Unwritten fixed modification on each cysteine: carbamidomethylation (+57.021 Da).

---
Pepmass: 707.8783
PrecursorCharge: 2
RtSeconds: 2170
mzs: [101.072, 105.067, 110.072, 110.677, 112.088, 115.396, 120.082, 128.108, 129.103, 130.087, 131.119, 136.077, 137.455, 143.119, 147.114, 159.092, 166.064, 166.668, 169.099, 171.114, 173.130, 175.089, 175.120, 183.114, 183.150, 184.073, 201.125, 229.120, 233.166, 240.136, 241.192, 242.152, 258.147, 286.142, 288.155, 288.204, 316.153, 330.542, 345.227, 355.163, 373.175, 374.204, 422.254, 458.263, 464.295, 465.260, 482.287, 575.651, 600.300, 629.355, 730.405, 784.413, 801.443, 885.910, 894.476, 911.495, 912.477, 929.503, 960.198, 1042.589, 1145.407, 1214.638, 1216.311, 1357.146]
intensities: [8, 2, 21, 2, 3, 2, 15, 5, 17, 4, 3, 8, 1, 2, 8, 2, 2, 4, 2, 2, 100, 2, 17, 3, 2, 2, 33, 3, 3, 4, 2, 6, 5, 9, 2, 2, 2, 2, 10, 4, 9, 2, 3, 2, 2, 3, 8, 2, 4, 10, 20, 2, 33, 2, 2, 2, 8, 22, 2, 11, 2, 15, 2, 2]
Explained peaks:
a2: 173.130
y7: 801.443
b2: 201.125
y8: 929.503
H immonium: 110.072
y6: 730.405
y1: 175.120
y11: 1214.638
F immonium: 120.082
y9: 1042.589
y5: 629.355
y3: 345.227
int IGD: 286.142
b4: 373.175
y4: 482.287
y8-NH3: 912.477
Q immonium: 101.072
int LQ: 242.152
b3: 258.147
b4-H2O: 355.163
b3-H2O: 240.136
int DL: 229.120
R-NH3 immonium: 112.088
b2-H2O: 183.114
y2: 288.204
int IG-CO: 143.119
y7-NH3: 784.413
int IG: 171.114
y8-H2O: 911.495
Rank 1: SIGDLQATFHGIR
Est. probability: 99%
Modified residues: none; Formula: C62H99N19O19; Precursor mass error: +3.9 ppm; Cleavages seen: 11 of 12; Organism: Homo sapiens; Stretches of unproven order: S1-I2

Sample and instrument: Sample from Homo sapiens. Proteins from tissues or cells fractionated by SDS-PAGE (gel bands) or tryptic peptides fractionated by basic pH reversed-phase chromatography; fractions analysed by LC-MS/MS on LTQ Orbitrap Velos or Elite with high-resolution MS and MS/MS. Recorded for this sample: clinical group: histologically normal; time: adult; material: B cells; extract: basic reversed-phase peptide fractionation; method: basic reversed-phase fractionation, LTQ Orbitrap Velos; fraction: 11. The peptide ions were fragmented by HCD.